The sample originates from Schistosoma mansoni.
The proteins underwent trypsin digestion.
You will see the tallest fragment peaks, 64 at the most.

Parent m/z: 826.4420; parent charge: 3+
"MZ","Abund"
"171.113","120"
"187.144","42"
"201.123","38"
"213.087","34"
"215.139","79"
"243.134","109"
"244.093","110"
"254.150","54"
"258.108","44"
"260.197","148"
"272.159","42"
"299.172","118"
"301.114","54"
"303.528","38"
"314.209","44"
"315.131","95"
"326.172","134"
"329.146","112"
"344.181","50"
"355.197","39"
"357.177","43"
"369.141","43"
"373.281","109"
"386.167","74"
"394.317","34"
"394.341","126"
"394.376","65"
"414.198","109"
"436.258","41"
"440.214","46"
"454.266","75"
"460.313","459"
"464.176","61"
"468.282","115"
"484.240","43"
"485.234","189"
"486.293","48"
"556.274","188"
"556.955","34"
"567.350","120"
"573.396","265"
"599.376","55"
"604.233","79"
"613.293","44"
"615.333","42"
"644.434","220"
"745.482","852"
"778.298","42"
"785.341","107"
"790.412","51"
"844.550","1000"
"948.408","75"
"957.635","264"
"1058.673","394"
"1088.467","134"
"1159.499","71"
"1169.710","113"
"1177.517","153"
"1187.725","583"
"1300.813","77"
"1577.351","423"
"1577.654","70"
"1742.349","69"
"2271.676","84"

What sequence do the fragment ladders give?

The neutral mass of the precursor (m/z 826.4420, 3+) is 2476.304 Da.

y ladder, starting at 19.018 for water plus a proton, read from the C-terminus:
y2 260.197: +241.179 = a gap that may be K + L/I (this step gives no order)
y3 373.281: +113.084 = L/I
y4 460.313: +87.032 = S
y5 573.396: +113.083 = L/I
y6 644.434: +71.038 = A
y7 745.482: +101.048 = T
y8 844.550: +99.068 = V
y9 957.635: +113.085 = L/I
y10 1058.673: +101.038 = T
y11 1187.725: +129.052 = E
y12 1300.813: +113.088 = L/I
Final y -> MH+: 1176.50 = an unassigned stretch

b ladder as read from the N-terminus, with a proton (1.007) as the base:
b2 171.113: +170.106 = a gap that may be A + V, or G + L/I (this step gives no order)
b3 299.172: +128.059 = Q
b4 414.198: +115.026 = D
b5 485.234: +71.036 = A
b6 556.274: +71.040 = A
b7 613.293: +57.019 = G
b9 785.341: +172.048 = a gap that may be D + G (this step gives no order)
b10 948.408: +163.067 = Y
b 1177.517: +229.109 = a gap that may be Q + T (this step gives no order)

The steps fix [170.106 Da]QDAAG[172.048 Da]Y[229.109 Da]LETLVTALSL[241.179 Da], where a mass stands for residues that they leave open. Read L as L or I.

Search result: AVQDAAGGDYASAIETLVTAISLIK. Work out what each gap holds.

AV weighs 170.106, for the gap of 170.106.
GD weighs 172.048, for the gap of 172.048.
ASA weighs 229.106, for the gap of 229.109.
IK weighs 241.179, for the gap of 241.179.
Its calculated mass is 2476.306 Da, and the precursor gives 2476.304.

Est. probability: 0.99
Peak labels: y8 at 844.55 | y7 at 745.48 | y11 at 1187.73 | y4 at 460.31 | y10 at 1058.67 | y5 at 573.40 | y9 at 957.64 | y6 at 644.43 | b5 at 485.23 | b6 at 556.27 | b13 at 1177.52 | y2 at 260.20 | internal IET-H2O at 326.17 | b12-H2O at 1088.47 | b2 at 171.11 | b3 at 299.17 | y11-H2O at 1169.71 | internal QD at 244.09 | internal IE at 243.13 | b4 at 414.20 | y3 at 373.28 | b9 at 785.34 | internal QDA at 315.13 | internal TL at 215.14 | y12 at 1300.81 | b10 at 948.41 | internal QDAA at 386.17 | b13-H2O at 1159.50 | internal AGGD at 301.11 | internal SAI-H2O at 254.15 | internal IET at 344.18 | b7 at 613.29 | y6-NH3++ at 314.21 | internal DAA at 258.11 | internal SAI at 272.16 | y3++ at 187.14 | internal VT at 201.12